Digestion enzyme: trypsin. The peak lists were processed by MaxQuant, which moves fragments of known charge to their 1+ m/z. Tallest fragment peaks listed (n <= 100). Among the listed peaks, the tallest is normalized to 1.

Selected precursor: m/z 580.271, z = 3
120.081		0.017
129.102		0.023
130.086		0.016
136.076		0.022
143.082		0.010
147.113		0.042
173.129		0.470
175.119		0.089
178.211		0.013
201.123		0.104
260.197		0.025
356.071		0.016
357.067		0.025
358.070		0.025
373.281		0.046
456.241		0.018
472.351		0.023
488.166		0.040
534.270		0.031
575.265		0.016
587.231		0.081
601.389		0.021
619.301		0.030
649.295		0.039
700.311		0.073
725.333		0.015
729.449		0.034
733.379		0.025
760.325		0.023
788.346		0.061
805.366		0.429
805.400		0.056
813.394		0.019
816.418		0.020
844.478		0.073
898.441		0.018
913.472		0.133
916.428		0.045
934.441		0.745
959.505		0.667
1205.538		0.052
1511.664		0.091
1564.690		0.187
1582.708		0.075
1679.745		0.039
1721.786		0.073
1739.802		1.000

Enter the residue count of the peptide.
Number of residues: 14.

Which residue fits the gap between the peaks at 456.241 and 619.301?
Gap of 163.060 observed, consistent with residue mass 163.063 for tyrosine (Y).

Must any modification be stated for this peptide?
No reportable modification.

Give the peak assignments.
175.119 is y1+ | 534.270 is y4+ | 649.295 is y5+ | 805.400 is y6+ | 934.441 is y7+ | 1511.664 is y12+ | 1582.708 is y13+ | 456.241 is b4+ | 619.301 is b5+ | 805.366 is b7+ | 1205.538 is b10+ | 725.333 is b12++ | 1564.690 is b13+ | 916.428 is y7-H2O+ | 788.346 is b7-NH3+ | 136.076 is imm Y

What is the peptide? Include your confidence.
RAPMYADERDLMDR 0.99

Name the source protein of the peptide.
RNA-binding protein 4.1-like isoform X1 (LOC113504925, A0A7E5WR67, Trichoplusia ni), residues 207 to 220.